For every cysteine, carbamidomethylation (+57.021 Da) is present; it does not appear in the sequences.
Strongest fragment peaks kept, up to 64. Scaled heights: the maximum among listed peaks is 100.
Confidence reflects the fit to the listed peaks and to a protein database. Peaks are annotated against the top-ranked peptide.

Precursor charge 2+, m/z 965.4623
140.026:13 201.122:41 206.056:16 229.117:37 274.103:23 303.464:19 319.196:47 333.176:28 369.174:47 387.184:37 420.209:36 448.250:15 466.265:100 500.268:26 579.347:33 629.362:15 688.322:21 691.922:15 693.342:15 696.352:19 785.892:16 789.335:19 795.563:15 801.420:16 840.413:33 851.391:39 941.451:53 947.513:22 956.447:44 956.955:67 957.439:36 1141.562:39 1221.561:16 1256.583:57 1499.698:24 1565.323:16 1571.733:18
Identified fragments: 956.96 [prec-NH3^2+], 1256.58 [y12], 941.45 [y9], 956.45 [prec-H2O^2+], 201.12 [a2], 1141.56 [y11], 851.39 [y16^2+], 387.18 [internal-LSGE], 229.12 [b2], 420.21 [y4], 840.41 [y8], 333.18 [y3], 1499.70 [y14], 274.10 [internal-SGE], 696.35 [y6], 789.34 [b7], 785.89 [y15^2+]
Possible sequences:
#1 EVMADKDSLTGSYLSGEK - 0.99
Calculated monoisotopic mass: 1928.9037 Da
Matched intensity: 54%
Species: Bacillus atrophaeus
Neutral mass: 1928.910 Da

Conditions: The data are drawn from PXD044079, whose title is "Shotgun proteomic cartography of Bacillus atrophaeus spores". The sample analysed here came from Bacillus atrophaeus ATCC 9372. Experimental condition: strain: ATCC 9372; material: spores; extract: SDS-PAGE single band, trypsin digest. Proteolysis was carried out with trypsin. Instrument for these spectra: Q Exactive HF.